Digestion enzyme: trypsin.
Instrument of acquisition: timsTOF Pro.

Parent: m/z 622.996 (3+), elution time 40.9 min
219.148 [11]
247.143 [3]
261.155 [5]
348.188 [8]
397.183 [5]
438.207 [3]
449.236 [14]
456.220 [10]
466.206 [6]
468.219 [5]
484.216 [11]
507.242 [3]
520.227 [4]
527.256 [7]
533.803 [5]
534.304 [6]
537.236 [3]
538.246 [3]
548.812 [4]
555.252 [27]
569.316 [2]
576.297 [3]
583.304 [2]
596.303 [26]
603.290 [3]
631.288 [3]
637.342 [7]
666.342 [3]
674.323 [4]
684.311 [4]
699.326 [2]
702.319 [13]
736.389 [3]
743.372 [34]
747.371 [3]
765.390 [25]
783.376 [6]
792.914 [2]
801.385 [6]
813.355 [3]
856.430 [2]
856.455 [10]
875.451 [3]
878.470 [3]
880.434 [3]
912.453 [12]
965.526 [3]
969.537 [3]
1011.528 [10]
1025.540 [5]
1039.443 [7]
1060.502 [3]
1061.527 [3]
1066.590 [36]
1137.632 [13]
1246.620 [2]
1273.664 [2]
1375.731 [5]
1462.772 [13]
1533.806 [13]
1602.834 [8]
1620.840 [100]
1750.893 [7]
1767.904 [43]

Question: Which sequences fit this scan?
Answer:
* VFSASTHAPLLFFTSGGK (near certain)

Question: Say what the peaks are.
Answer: 219.148 a2 | 247.143 b2 | 261.155 y3 | 348.188 y4 | 397.183 internal ASTH | 449.236 y5 | 533.803 y10++ | 534.304 y10++ iso1 | 569.316 y11++ | 596.303 y6 | 743.372 y7 | 783.376 b8-H2O | 801.385 b8 | 856.455 y8 | 875.451 y17-H2O++ | 880.434 b9-H2O | 969.537 y9 | 1011.528 b10 | 1066.590 y10 | 1137.632 y11 | 1375.731 y13 | 1462.772 y14 | 1533.806 y15 | 1602.834 y16-H2O | 1620.840 y16 | 1750.893 y17-NH3 | 1767.904 y17

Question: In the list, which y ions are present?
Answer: y3, y4, y5, y6, y7, y8, y9, y10, y11, y13, y14, y15, y16 and y17.

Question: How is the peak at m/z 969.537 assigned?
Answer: m/z 969.537 is assigned as y9, that is, the last 9 residues (LLFFTSGGK), charge 1+.

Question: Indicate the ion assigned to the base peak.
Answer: The annotation at m/z 1620.840 is y16, which stands for the last 16 residues (SASTHAPLLFFTSGGK), charge 1+.

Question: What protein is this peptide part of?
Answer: DNA gyrase subunit A (gyrA, A0A0H3C8L4), residues 581 to 598.